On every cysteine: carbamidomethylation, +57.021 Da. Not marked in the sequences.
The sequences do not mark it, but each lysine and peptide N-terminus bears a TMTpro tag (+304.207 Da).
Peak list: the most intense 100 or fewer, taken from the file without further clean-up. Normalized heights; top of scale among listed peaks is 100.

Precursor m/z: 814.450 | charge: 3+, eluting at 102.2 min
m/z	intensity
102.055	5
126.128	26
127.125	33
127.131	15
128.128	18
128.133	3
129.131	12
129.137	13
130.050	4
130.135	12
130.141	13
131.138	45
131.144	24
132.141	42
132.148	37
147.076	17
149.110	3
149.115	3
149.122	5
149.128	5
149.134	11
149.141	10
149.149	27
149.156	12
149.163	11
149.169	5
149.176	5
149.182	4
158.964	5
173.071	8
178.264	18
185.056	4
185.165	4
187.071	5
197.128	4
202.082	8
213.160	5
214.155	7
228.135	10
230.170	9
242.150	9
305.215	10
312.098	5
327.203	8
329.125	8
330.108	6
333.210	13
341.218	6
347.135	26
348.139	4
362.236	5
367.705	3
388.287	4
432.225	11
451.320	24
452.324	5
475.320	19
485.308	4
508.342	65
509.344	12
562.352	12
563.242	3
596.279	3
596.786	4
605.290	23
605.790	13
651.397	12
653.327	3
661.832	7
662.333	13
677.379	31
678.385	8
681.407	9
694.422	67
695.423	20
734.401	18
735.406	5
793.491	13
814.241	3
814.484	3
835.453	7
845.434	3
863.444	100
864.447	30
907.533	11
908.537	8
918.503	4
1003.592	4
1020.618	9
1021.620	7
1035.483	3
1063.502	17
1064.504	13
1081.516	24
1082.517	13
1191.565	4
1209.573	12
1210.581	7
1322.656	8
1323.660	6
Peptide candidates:
* GLSDGEW[Dioxidation]QLVLNVWGK [probable, 90%]
Modified residues: dioxidation on W7 | Formula: C99[13C]14H175N23[15N]4O32 | Calculated monoisotopic mass: 2440.3248 Da | Share of listed intensity explained: 74% | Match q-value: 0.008 | Species: Mus musculus | Neutral mass: 2440.328 Da
Interpreted peaks: 451.320 -> y1 | 508.342 -> y2 | 694.422 -> y3 | 793.491 -> y4 | 907.533 -> y5 | 1020.618 -> y6 | 362.236 -> b1 | 475.320 -> b2 | 562.352 -> b3 | 677.379 -> b4 | 734.401 -> b5 | 863.444 -> b6 | 1081.516 -> b7 | 1209.573 -> b8 | 1322.656 -> b9 | 1003.592 -> y6-NH3 | 845.434 -> b6-H2O | 1063.502 -> b7-H2O | 1191.565 -> b8-H2O | 835.453 -> a6 | 185.165 -> internal-LV-CO | 187.071 -> internal-GE | 213.160 -> internal-LV | 214.155 -> internal-QL-CO | 228.135 -> internal-LN | 242.150 -> internal-QL | 327.203 -> internal-VLN | 341.218 -> internal-QLV | 347.135 -> internal-W[Dioxidation]Q | 102.055 -> imm. E | 305.215 -> intact tag | 126.128 -> reporter ion | 127.125 -> reporter ion | 127.131 -> reporter ion | 128.128 -> reporter ion | 128.133 -> reporter ion | 129.131 -> reporter ion | 129.137 -> reporter ion | 130.135 -> reporter ion | 130.141 -> reporter ion | 131.138 -> reporter ion | 131.144 -> reporter ion | 132.141 -> reporter ion | 132.148 -> reporter ion | 348.139 -> internal-W[Dioxidation]Q+i | 452.324 -> y1+i | 509.344 -> y2+i | 678.385 -> b4+i | 695.423 -> y3+i | 735.406 -> b5+i | 864.447 -> b6+i | 908.537 -> y5+i | 1021.620 -> y6+i | 1064.504 -> b7-H2O+i | 1082.517 -> b7+i | 1210.581 -> b8+i | 1323.660 -> b9+i

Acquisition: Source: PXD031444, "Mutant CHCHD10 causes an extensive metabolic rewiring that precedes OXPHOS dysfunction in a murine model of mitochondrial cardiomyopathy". The biological material was derived from Mus musculus. Conditions of this sample: material: heart. Proteins were digested with trypsin. MS/MS on Orbitrap Fusion Lumos, fragmentation by HCD.